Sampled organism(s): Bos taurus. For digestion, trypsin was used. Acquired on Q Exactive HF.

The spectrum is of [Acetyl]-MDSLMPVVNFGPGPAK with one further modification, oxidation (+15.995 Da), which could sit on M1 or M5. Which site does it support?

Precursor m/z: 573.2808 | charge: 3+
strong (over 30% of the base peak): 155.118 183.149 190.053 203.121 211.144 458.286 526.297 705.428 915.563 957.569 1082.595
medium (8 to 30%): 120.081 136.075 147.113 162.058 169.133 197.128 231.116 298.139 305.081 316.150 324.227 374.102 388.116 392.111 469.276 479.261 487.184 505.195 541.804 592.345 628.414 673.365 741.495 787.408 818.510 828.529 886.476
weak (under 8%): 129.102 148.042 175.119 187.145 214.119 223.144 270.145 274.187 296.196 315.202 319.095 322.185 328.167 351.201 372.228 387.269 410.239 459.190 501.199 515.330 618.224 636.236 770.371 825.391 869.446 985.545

The evidence from b1 at 190.053, b3 at 392.111 and b4 at 505.195 fits M1 and not M5. The modification is located at M1, i.e. [Acetyl]-M[Oxidation]DSLMPVVNFGPGPAK.

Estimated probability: 0.99
Explained peaks: y1 +K 147.113, y3 +PA 315.202, y5 +PG 469.276, y6 +G 526.297, y7 +F 673.365, y8 +N 787.408, y9 +V 886.476, y10 +V 985.545, y11 +P 1082.595, y11^2 541.804, b1 +[Acetyl]-M[Oxidation] 190.053, b2 +D 305.081, b3 +S 392.111, b4 +L 505.195, b5 +M 636.236, y1-H2O 129.102, y9-NH3 869.446, b3-H2O 374.102, b4-H2O 487.184, b5-H2O 618.224, a1 162.058, int PVV 296.196, int DSL-H2O 298.139, int DSL 316.150, int MPV 328.167, int PVVN 410.239, immonium F 120.081